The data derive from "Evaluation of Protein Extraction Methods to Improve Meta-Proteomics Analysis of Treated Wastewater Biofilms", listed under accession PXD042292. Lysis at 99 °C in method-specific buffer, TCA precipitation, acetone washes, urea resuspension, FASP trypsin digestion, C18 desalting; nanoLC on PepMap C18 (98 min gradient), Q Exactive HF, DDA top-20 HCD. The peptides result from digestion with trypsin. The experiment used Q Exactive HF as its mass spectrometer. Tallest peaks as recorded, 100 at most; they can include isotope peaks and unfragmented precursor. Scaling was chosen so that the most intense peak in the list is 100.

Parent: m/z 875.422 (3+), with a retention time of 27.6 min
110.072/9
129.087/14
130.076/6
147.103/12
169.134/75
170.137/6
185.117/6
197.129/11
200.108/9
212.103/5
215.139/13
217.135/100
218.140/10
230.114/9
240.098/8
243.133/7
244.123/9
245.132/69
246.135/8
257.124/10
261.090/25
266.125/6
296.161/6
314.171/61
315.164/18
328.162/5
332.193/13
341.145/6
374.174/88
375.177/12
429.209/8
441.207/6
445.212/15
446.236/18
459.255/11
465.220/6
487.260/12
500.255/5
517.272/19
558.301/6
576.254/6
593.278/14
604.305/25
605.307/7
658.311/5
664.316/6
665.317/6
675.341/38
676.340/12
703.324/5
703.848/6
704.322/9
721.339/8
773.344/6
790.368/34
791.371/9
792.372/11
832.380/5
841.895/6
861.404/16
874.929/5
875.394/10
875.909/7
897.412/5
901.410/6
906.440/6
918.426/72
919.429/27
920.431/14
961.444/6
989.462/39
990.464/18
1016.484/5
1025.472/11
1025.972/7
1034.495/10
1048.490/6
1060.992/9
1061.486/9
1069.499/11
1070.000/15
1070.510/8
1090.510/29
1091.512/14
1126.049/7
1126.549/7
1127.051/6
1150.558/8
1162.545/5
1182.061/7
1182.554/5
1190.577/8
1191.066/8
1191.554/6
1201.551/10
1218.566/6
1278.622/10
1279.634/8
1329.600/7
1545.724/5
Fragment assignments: y(3) +NAK at 332.193 | y(4) +N at 446.236 | y(5) +A at 517.272 | y(6) +S at 604.305 | y(7) +A at 675.341 | y(8) +D at 790.368 | y(9) +A at 861.404 | y(10) +G at 918.426 | y(11) +A at 989.462 | y(12) +T at 1090.510 | y(13) +Q at 1218.566 | y(16) +AQQ at 1545.724 | y(17)^2 +H at 841.895 | y(21)^2 at 1069.499 | y(22)^2 +I at 1126.049 | b(2) +LM at 245.132 | b(3) +E at 374.174 | b(4) +I at 487.260 | b(10) at 1150.558 | b(11) +Q at 1278.622 | b(12)^2 +Q at 703.848 | y(3)-NH3 at 315.164 | y(4)-NH3 at 429.209 | y(7)-NH3 at 658.311 | y(8)-NH3 at 773.344 | y(13)-NH3 at 1201.551 | y(14)-NH3 at 1329.600 | y(18)-NH3^2 at 897.412 | y(19)-NH3^2 at 961.444 | y(20)-NH3^2 at 1025.472 | y(21)-NH3^2 at 1060.992 | y(23)-NH3^2 at 1182.061 | a(2) at 217.135 | int(QT-H2O) at 212.103 | int(EI-CO) at 215.139 | int(QT) at 230.114 | int(EI) at 243.133 | int(QQ) at 257.124 | int(ME) at 261.090 | int(QH) at 266.125 | int(EIA-H2O) at 296.161 | int(EIA) at 314.171 | int(AQQ) at 328.162 | int(MEIA) at 445.212 | int(QQHA) at 465.220 | imm(H) at 110.072 | a(2) isotope at 218.140 | b(2) isotope at 246.135 | b(3) isotope at 375.177 | y(6) isotope at 605.307 | y(7) isotope at 676.340 | y(8) isotope at 791.371 | y(10) isotope at 919.429 | y(10) 2nd isotope at 920.431 | y(11) isotope at 990.464 | y(20)-NH3^2 isotope at 1025.972 | y(21)-NH3^2 isotope at 1061.486 | y(21)^2 isotope at 1070.000 | y(21)^2 2nd isotope at 1070.510 | y(12) isotope at 1091.512 | y(22)^2 isotope at 1126.549 | y(22)^2 2nd isotope at 1127.051 | y(23)-NH3^2 isotope at 1182.554 | b(11) isotope at 1279.634
Possible peptides:
1. LMEIAQQQHAQQQTAGADASANNAK (0.99)
Explained intensity: 76%
Bonds covered: 18 of 24
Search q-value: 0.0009
Observed mass: 2623.244 Da
Stretches of unproven order: L1-M2, A5-Q8, N23-K25